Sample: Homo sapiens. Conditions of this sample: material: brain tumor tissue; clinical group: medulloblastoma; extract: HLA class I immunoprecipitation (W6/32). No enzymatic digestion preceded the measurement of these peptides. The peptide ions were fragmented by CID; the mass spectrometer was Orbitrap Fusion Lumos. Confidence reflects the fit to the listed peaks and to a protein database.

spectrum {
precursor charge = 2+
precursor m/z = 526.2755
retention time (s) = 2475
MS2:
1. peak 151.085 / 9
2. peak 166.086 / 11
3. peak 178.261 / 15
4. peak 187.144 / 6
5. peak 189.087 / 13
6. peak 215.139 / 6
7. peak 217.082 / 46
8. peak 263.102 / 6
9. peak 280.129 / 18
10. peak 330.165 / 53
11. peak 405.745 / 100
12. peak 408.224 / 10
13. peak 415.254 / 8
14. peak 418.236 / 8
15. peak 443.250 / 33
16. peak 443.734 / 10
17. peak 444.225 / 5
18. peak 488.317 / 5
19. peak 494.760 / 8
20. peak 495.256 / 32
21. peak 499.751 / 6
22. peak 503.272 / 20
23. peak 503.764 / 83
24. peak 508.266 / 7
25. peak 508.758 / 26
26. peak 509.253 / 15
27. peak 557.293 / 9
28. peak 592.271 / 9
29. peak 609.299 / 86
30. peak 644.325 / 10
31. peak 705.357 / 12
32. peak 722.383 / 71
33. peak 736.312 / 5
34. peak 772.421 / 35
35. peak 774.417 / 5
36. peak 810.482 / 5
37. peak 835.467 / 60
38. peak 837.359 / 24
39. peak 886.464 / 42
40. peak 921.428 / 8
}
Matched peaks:
m/z 166.086: y1 +F
m/z 280.129: y2 +N
m/z 408.224: y3 +K
m/z 495.256: y4 +S
m/z 609.299: y5 +N
m/z 722.383: y6 +I
m/z 835.467: y7 +I
m/z 418.236: y7++
m/z 217.082: b2 +SE
m/z 330.165: b3 +I
m/z 443.250: b4 +I
m/z 557.293: b5 +N
m/z 644.325: b6 +S
m/z 772.421: b7 +K
m/z 886.464: b8 +N
m/z 443.734: b8++
m/z 263.102: y2-NH3
m/z 592.271: y5-NH3
m/z 705.357: y6-NH3
m/z 189.087: a2
m/z 415.254: a4
Call: SEIINSKNF [99%]
Modified residues: none | Formula: C46H74N12O16 | Calculated mass: 1050.5346 Da | Precursor error: +1.8 ppm | Cleavages seen: 7 of 8 | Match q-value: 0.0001 | Source protein: Transmembrane protein 43 (TMEM43, Q9BTV4) | Protein positions: 153-161 | Protein's organism: Homo sapiens | Neutral mass: 1050.536 Da | Stretches of unproven order: S1-E2